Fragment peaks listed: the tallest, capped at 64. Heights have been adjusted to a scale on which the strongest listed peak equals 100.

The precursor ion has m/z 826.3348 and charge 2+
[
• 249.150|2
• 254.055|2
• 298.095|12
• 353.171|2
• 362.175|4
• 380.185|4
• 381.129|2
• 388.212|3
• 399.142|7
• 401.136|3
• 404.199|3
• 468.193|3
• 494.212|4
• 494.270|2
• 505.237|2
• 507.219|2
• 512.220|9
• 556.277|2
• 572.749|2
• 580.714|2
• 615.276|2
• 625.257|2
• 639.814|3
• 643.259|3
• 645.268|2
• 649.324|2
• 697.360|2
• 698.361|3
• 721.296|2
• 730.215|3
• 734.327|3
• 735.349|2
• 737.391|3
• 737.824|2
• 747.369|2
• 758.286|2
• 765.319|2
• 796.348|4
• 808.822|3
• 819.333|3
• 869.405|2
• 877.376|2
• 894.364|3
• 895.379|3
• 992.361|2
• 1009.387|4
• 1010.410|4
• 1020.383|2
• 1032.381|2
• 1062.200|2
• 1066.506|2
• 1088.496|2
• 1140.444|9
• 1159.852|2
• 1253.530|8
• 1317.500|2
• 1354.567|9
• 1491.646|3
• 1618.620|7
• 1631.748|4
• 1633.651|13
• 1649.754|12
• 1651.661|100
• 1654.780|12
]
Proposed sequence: C[+57.0215]HTIMN[+0.9840]C[+57.0215]TQTC[+57.0215]PK
Probability correct: 98%
Elemental formula: C64H106N20O23S4; Monoisotopic mass: 1650.6623 Da; Matched intensity: 57%; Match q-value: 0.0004; Neutral mass: 1650.655 Da
Assignments: 298.095 (b2); 381.129 (b3-H2O); 399.142 (b3); 404.199 (y3); 494.212 (b4-H2O); 505.237 (y4); 512.220 (b4); 615.276 (y5-H2O); 625.257 (b5-H2O); 643.259 (b5); 737.824 (y12-NH3++); 758.286 (b6); 894.364 (y7); 992.361 (y8-NH3); 1009.387 (y8); 1140.444 (y9); 1253.530 (y10); 1354.567 (y11); 1491.646 (y12); 1651.661 (prec)

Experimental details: The analysed material came from Mus musculus. Sample conditions: material: sperm from caudal epididymis; time: 8 weeks old; multiplexed genotypes: Tmem232 knockout and wild type. Digestion of the proteins employed trypsin. MS instrument: timsTOF Pro. Fragment peaks have been charge-reduced to 1+ wherever their charge could be determined.